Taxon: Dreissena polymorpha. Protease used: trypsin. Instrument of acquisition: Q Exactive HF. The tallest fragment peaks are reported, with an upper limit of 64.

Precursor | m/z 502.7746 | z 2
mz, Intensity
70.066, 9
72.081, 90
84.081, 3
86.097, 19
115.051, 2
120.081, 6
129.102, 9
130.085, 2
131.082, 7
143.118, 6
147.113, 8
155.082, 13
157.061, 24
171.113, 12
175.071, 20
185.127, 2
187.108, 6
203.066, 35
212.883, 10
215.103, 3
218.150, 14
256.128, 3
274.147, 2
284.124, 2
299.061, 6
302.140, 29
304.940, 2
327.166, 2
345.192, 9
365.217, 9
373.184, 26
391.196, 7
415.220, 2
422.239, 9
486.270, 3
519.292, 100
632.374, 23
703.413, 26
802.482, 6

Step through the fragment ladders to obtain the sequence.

From precursor m/z 502.7746 and charge 2+, the neutral mass comes to 1003.535 Da.

y series (read from the C-terminus; start 19.018, water plus a proton):
y1 147.113: +128.095 = K
y2 218.150: +71.037 = A
y3 365.217: +147.067 = F
y4 422.239: +57.022 = G
y5 519.292: +97.053 = P
y6 632.374: +113.082 = L/I
y7 703.413: +71.039 = A
y8 802.482: +99.069 = V
Going from the last y ion to the whole peptide (MH+): 202.06 = a gap that fits A + M, or D + S (order open)

From these steps alone: [202.06]VALPGFAK. Read L as L or I.

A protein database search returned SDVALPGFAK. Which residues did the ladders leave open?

202.06: SD, 202.059 by calculation
Calculated mass 1003.534 Da; observed 1003.535 Da.

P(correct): 99%
Matched peaks: 147.113 = y1 | 218.150 = y2 | 365.217 = y3 | 422.239 = y4 | 519.292 = y5 | 632.374 = y6 | 703.413 = y7 | 802.482 = y8 | 203.066 = b2 | 129.102 = y1-H2O | 130.085 = y1-NH3 | 284.124 = b3-H2O | 175.071 = a2 | 143.118 = int(VA-CO) | 155.082 = int(PG) | 171.113 = int(VA) | 185.127 = int(AL) | 187.108 = int(DV-CO) | 215.103 = int(DV) | 373.184 = int(PGFA) | 70.066 = immonium P | 72.081 = immonium V | 84.081 = immonium K-NH3 | 86.097 = immonium L/I | 120.081 = immonium F